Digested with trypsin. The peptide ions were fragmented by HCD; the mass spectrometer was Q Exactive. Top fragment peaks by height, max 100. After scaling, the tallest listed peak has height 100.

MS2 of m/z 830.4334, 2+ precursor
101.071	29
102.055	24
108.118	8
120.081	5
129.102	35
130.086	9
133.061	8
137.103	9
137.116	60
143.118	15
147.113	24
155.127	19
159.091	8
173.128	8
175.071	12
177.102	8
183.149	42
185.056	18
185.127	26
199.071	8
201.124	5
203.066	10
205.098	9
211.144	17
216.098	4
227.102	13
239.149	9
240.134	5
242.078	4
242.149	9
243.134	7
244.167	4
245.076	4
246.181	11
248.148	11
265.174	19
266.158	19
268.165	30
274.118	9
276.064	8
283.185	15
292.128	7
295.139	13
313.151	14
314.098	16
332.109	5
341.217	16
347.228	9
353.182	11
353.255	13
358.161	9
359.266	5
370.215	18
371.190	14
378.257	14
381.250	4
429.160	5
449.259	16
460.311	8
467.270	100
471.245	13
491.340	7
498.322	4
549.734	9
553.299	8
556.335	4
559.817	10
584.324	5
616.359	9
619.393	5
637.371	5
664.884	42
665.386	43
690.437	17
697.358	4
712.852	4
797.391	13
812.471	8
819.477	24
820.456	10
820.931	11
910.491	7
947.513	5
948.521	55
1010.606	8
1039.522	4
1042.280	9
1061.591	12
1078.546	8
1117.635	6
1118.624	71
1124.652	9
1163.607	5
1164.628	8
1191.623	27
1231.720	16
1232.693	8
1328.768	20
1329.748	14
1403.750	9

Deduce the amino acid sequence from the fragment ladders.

For precursor m/z 830.4334 and charge 2+: neutral mass 1658.852 Da.

y series from the C-terminal end, starting value H2O + H+ (19.018):
y1 185.127: +166.109 = R(+10.01)
y(n) 378.257: +193.130 = a gap of unknown composition
y(n) 491.340: +113.083 = L/I
y(n) 619.393: +128.053 = Q
y(n) 690.437: +71.044 = A
y(n) 819.477: +129.040 = E
y(n) 948.521: +129.044 = E
y(n) 1118.624: +170.103 = a gap that fits A + V, or G + L/I (order open)
y(n) 1231.720: +113.096 = L/I
y(n) 1328.768: +97.048 = P
From the end of the y ladder to the whole peptide (MH+): 331.09 = a gap of unknown composition

b ions in order from the N-terminus, measured from a proton (1.007):
b2 203.066: +202.059 = a gap that fits A + M, or D + S (order open)
b3 332.109: +129.043 = E
b4 429.160: +97.051 = P

These singly charged ions give only part of the sequence: [202.059]EPL[170.103]EEAQL[193.130]R[Label:13C(6)15N(4)]. Read L as L or I.

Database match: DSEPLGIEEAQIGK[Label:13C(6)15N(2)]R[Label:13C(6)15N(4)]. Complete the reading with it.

- DS: calculated 202.059, observed 202.059
- GI: calculated 170.106, observed 170.103
- GK[Label:13C(6)15N(2)]: calculated 193.131, observed 193.130
Whole peptide: calculated 1658.859 Da, measured 1658.852.

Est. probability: 99%
Ion assignments: 101.071 [Imm-Q], 102.055 [Imm-E], 175.071 [a2], 185.056 [b2-H2O], 185.127 [y1], 203.066 [b2], 268.165 [int(PLG)], 314.098 [b3-H2O], 332.109 [b3], 378.257 [y3], 381.250 [int(PLGI)], 429.160 [b4], 491.340 [y4], 559.817 [y10^2+], 616.359 [y11^2+], 619.393 [y5], 664.884 [y12^2+], 665.386 [y12^2+ M+1], 690.437 [y6], 819.477 [y7], 948.521 [y8], 1118.624 [y10], 1231.720 [y11], 1328.768 [y12]